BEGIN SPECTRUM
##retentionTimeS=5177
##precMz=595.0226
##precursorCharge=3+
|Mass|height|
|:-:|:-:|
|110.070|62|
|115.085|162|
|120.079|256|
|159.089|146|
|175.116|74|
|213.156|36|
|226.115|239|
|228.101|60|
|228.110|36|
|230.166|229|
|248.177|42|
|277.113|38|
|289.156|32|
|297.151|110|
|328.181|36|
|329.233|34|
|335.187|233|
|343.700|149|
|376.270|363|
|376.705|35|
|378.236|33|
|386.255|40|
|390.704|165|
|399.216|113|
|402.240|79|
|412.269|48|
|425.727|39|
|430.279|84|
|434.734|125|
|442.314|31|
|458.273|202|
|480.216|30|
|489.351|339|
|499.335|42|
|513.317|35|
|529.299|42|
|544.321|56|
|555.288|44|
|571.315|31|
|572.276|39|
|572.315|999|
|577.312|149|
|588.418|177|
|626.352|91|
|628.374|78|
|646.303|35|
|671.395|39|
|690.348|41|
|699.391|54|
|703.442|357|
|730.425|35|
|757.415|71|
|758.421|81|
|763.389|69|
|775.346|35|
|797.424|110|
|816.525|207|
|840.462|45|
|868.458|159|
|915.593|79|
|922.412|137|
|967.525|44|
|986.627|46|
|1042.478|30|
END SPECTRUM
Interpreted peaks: 376.270 -> y1+ | 489.351 -> y2+ | 588.418 -> y3+ | 703.442 -> y4+ | 816.525 -> y5+ | 915.593 -> y6+ | 986.627 -> y7+ | 458.273 -> b1+ | 572.315 -> b2+ | 335.187 -> b3++ | 797.424 -> b4+ | 399.216 -> b4++ | 868.458 -> b5+ | 434.734 -> b5++ | 967.525 -> b6+ | 555.288 -> b2-NH3+ | 390.704 -> b4-NH3++ | 425.727 -> b5-H2O++ | 430.279 -> a1+ | 544.321 -> a2+ | 840.462 -> a5+ | 213.156 -> internal VL | 226.115 -> internal PQ | 297.151 -> internal PQA | 328.181 -> internal VLD | 230.166 -> tag ion
Putative peptide: (+229.16)-K(+100.02)NPQAVLDVLK(+229.16)
Certainty: 0.90
Next best: none found
Calculated mass: 1782.0657 Da; Mass error: -11.0 ppm; Order taken from the database: none

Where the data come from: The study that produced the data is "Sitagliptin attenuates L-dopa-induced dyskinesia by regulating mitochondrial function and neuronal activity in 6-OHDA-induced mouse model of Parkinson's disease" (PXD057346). Taxonomy: Mus musculus. Sample conditions: run type: fraction series; material: striatum; mixed conditions: vehicle + L-dopa and sitagliptin + L-dopa; fraction: fraction 03. Proteins were proteolysed with trypsin. Instrument: Orbitrap Exploris 240; fragmentation: HCD.